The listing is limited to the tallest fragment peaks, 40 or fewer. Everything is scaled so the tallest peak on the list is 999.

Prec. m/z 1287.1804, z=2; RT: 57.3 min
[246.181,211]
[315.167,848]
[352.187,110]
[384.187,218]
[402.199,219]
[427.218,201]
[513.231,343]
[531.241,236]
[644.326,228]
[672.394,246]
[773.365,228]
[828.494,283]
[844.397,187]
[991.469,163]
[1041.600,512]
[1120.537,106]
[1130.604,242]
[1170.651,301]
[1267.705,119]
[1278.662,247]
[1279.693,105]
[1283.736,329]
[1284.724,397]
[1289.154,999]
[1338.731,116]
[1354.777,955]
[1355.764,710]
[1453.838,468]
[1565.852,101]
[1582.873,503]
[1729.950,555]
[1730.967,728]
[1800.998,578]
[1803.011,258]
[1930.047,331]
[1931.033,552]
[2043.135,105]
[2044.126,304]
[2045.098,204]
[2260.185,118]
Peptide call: SGK[Acetyl]SELEAFEVALENVRPTVEVK (85%)
Mods: acetylation on K3 | Mass error: +3.0 ppm | Bond coverage: 15 of 22 | Precursor neutral mass: 2572.346 Da | Order taken from the database: S1-K3, N15-V16, P18-E21, V22-K23
Peaks accounted for: y12 = 1354.777, b3 = 315.167, y15 M+1 = 1730.967, y16 = 1800.998, y15 = 1729.950, y9 = 1041.600, y14 = 1582.873, y13 = 1453.838, b5-H2O = 513.231, y17 = 1930.047, y11 = 1283.736, y10 = 1170.651, y7 = 828.494, precursor-NH3²⁺ = 1278.662, y6 = 672.394, b5 = 531.241, b6 = 644.326, b7 = 773.365, b4 = 402.199, b4-H2O = 384.187, y2 = 246.181, internal PTVE = 427.218, b8 = 844.397, b9 = 991.469, y18 = 2043.135, y14-NH3 = 1565.852

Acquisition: The sample: method: data-dependent acquisition. Proteins were proteolysed with trypsin. Dissociation method: HCD.